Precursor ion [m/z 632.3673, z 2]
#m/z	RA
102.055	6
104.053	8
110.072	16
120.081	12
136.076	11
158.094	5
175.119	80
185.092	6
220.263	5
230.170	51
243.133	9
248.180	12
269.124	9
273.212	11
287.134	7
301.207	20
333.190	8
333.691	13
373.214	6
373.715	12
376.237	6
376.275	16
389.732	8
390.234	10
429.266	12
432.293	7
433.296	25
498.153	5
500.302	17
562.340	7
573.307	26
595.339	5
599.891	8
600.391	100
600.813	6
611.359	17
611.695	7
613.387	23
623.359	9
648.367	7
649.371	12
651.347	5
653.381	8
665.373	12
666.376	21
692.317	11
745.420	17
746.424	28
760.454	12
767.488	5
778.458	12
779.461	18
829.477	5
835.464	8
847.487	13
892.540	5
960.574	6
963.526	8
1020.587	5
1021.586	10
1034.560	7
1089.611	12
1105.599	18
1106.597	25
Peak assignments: 175.119 (y1+) | 651.347 (y5+) | 835.464 (y7+) | 963.526 (y8+) | 301.207 (b1+) | 429.266 (b2+) | 500.302 (b3+) | 613.387 (b4+) | 760.454 (b5+) | 847.487 (b6+) | 960.574 (b7+) | 1089.611 (b8+) | 158.094 (y1-NH3+) | 287.134 (y2-NH3+) | 746.424 (y6-H2O+) | 373.715 (y6-H2O++) | 829.477 (b6-H2O+) | 273.212 (a1+) | 623.359 (parent-H2O++) | 102.055 (E immonium) | 120.081 (F immonium) | 230.170 (tag ion)
Best hit: [TMT6plex]-AQAIFSLER
Reliability: high
Error: +1.2 ppm | Backbone bonds with an ion: 8 of 8 | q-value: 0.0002 | Neutral mass: 1262.720 Da | Order taken from the database: none
Looks chimeric with: [TMT6plex]-HDIAILEMPSEGK[TMT6plex], charge 3, m/z 633.35; its peaks: 376.275 (y1+) | 433.296 (y2+) | 562.340 (y3+) | 595.339 (b3+) | 649.371 (y4+) | 666.376 (b4+) | 779.461 (b5+) | 892.540 (b6+) | 1021.586 (b7+)

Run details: The sample under study is from Oceanidesulfovibrio marinus. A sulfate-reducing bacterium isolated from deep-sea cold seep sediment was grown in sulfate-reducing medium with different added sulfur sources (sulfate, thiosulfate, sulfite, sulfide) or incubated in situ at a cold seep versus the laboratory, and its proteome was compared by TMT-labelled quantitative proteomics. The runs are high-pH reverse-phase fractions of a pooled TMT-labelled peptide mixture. Experimental condition: run type: fraction series; strain: CS1; material: cells. Proteolysis was carried out with trypsin. Instrument: Q Exactive Plus (fragmentation by HCD).